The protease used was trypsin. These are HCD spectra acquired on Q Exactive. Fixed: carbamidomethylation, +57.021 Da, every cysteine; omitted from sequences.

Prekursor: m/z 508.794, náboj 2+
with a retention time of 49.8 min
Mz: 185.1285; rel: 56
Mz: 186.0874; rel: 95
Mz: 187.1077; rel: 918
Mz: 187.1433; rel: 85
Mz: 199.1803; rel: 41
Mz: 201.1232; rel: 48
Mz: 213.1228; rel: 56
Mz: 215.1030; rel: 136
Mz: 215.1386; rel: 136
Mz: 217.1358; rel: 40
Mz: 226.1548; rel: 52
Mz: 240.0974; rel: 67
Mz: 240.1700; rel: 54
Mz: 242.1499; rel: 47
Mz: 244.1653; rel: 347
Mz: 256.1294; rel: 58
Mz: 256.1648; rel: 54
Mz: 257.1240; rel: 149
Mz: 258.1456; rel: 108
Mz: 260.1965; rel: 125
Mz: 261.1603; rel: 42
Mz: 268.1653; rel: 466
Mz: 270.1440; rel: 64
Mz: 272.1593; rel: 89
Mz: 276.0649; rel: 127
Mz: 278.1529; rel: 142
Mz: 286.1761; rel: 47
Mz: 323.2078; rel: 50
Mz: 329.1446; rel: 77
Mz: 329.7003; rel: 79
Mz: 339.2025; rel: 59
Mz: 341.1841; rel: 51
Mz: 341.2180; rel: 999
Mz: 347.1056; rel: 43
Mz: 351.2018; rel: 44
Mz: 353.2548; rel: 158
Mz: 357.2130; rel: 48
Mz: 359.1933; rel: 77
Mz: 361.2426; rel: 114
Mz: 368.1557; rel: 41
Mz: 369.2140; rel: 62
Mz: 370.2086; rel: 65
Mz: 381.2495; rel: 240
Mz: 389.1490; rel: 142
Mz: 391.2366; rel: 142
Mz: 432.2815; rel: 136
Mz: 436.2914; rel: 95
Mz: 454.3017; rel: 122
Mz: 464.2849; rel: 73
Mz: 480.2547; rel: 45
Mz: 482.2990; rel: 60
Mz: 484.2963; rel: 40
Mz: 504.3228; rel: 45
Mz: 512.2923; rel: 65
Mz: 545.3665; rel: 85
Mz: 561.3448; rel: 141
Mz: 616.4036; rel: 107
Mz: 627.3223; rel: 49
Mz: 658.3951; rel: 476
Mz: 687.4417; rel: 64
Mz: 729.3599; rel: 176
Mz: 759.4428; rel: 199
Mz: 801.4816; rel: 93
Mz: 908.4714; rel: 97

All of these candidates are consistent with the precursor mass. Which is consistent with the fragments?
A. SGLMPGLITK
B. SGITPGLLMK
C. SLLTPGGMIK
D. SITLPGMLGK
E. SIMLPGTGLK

Answer: B (SGITPGLLMK). Matches (b and y ions) = 3 for A, 9 for B, 3 for C, 1 for D and 2 for E.

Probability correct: 99%
Fragment ions: y(2) +MK (278.1529), y(3) +L (391.2366), y(4) +L (504.3228), y(5) +G (561.3448), y(6) +P (658.3951), y(6)(2+) (329.7003), y(7) +T (759.4428), b(3) +SGI (258.1456), b(4) +T (359.1933), b(4)-H2O (341.1841)